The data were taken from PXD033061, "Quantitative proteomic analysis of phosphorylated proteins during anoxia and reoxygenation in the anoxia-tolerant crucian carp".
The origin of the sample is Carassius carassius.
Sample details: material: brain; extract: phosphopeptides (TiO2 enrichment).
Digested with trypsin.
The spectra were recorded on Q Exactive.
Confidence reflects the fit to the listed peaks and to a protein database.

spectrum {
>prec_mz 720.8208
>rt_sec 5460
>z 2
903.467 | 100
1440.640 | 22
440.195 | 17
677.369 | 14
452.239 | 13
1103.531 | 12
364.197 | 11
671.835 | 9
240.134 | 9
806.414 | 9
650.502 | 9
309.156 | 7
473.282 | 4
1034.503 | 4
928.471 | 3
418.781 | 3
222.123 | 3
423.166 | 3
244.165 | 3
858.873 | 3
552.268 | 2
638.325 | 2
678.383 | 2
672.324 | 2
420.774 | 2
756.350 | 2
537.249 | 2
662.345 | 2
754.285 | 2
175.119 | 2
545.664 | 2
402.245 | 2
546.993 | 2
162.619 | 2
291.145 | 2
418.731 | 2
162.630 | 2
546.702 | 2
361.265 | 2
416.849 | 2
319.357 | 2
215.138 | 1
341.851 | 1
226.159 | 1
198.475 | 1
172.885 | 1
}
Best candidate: [Gln->pyro-Glu]-QKS[Phospho]MPEGFALNR [0.99]
Formula: C59H94N17O21PS | Calculated monoisotopic mass: 1439.6269 Da | Precursor mass error: +0.1 ppm | Cleavages seen: 8 of 11 | Source protein: Signal-induced proliferation-associated 1-like protein 1 isoform X1 (LOC113063071, A0A6P6LX21) | Position in protein: 1177-1188 | Observed mass: 1439.627 Da | Residues whose order the peaks leave open: Q1-K2, G7-F8, L10-N11
Annotation: y1 at 175.119, b2-H2O at 222.123, b2 at 240.134, b3-H3PO4 at 309.156, y3 at 402.245, b4-H3PO4 at 440.195, y8++ at 452.239, y4 at 473.282, b5-H3PO4 at 537.249, y10-H3PO4++ at 552.268, parent-H3PO4++ at 671.835, y6 at 677.369, y7 at 806.414, y8 at 903.467, y9 at 1034.503, y10-H3PO4 at 1103.531, parent at 1440.640